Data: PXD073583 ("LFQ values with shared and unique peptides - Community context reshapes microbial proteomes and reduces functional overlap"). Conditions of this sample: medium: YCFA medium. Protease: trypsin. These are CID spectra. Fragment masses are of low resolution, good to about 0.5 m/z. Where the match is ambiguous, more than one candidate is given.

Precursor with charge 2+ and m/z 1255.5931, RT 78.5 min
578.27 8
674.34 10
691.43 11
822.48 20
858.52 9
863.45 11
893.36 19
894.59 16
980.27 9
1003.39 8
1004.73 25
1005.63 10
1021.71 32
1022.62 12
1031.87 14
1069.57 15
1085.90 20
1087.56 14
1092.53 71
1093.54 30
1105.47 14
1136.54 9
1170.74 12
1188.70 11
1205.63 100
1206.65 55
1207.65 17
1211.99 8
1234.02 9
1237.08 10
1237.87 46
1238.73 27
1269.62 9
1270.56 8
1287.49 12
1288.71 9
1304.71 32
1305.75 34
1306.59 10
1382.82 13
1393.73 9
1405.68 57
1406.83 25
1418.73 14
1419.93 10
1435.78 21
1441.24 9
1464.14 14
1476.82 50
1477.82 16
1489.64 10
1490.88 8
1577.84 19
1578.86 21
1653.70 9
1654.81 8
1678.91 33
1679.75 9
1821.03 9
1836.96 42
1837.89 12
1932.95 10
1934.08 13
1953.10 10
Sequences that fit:
  TN(deam)DVAGDGTTTATVLAQAMINEGMK | 75%
  anything else | 25%
Precursor neutral mass: 2509.172 Da
Explained peaks: 578.27: y5; 691.43: y6; 822.48: y7; 893.36: y8; 1021.71: y9; 1092.53: y10; 1205.63: y11; 1304.71: y12; 1405.68: y13; 1476.82: y14; 1577.84: y15; 1678.91: y16; 1836.96: y18; 674.34: b7; 1105.47: b12; 1305.75: b14; 1418.73: b15; 1489.64: b16; 1932.95: b20; 1087.56: b12-H2O; 1022.62: y9 iso1; 1093.54: y10 iso1; 1206.65: y11 iso1; 1306.59: b14 iso1; 1406.83: y13 iso1; 1477.82: y14 iso1; 1578.86: y15 iso1; 1679.75: y16 iso1; 1837.89: y18 iso1